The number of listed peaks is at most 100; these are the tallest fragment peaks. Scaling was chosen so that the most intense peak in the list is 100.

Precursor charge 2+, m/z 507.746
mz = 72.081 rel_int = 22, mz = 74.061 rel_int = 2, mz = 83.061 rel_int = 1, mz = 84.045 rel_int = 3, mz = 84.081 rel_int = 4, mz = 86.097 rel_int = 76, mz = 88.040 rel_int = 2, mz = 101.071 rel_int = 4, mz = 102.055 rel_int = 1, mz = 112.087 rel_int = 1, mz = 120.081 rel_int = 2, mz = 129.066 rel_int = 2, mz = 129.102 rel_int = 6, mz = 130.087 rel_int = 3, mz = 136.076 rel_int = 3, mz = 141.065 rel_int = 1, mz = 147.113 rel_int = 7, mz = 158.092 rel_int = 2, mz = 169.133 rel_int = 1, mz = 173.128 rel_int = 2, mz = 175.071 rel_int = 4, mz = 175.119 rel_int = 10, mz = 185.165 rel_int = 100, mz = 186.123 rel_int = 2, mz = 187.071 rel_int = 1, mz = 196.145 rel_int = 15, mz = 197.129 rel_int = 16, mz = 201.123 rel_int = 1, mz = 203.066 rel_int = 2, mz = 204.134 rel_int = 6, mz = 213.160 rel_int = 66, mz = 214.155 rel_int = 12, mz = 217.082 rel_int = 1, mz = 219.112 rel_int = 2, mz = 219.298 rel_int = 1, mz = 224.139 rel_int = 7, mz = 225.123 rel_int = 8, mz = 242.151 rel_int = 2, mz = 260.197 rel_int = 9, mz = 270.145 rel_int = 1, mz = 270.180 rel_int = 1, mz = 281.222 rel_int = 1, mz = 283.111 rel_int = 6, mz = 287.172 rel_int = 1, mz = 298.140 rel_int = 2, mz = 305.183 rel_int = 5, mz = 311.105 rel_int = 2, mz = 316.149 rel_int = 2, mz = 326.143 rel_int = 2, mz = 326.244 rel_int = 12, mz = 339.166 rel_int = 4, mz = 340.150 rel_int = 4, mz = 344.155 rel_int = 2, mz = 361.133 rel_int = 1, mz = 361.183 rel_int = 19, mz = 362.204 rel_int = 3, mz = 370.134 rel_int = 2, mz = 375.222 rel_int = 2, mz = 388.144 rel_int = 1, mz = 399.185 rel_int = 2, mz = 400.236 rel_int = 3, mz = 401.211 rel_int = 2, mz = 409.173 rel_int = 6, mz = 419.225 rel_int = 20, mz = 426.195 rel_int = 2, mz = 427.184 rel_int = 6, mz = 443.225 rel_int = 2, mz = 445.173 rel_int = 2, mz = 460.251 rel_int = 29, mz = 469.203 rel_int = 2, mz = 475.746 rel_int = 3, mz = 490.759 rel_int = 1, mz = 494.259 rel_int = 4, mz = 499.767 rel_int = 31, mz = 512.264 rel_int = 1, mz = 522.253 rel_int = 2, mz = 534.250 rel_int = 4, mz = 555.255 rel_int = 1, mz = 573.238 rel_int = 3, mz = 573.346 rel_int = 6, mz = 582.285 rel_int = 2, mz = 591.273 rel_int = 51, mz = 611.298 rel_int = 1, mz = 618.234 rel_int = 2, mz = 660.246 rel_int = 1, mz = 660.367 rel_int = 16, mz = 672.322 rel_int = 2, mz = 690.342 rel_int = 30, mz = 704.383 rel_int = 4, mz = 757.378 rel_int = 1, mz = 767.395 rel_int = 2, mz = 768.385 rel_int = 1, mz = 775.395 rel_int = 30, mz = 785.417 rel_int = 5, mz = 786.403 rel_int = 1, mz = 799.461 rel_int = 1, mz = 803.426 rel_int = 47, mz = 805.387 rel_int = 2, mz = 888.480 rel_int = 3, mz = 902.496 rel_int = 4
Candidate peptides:
* M(ox)YSEIDIK 0.90
Modified residues: oxidation on M1
Molecular formula: C44H71N9O16S
Share of listed intensity explained: 16%
Bonds covered: 4 of 7
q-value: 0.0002
Species: Homo sapiens
Observed mass: 1013.477 Da
Peak annotations:
ion	m/z
imm(E-H2O)	84.045
imm(K-NH3)	84.081
imm(L/I)	86.097
imm(D)	88.040
imm(E)	102.055
y1-H2O	129.102
y1-NH3	130.087
imm(Y)	136.076
y1	147.113
y2	260.197
a2	283.111
b2	311.105
y3	375.222
precursor-CH4SO^2+	475.746
y6	704.383

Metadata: The sample material stems from Homo sapiens. The study asks how the long non-coding RNA LINC00955 suppresses colorectal cancer growth. Biotinylated LINC00955 RNA was used as a bait in an RNA pull-down from colorectal cancer cell lysate, and the bound proteins were identified by mass spectrometry. A negative control probe (antisense LINC00955) was run alongside. RNA pull-down with streptavidin magnetic beads; eluted proteins were run on SDS-PAGE and Coomassie stained, then in-gel digested with trypsin and desalted on C18; analysed by nanoLC-MS/MS (60 min gradient, C18) on a Q Exactive HF-X with DDA in positive mode. Conditions of this sample: treatment: bait: biotinylated LINC00955 RNA probe. Protease for the digest: trypsin. Fragmentation type: HCD.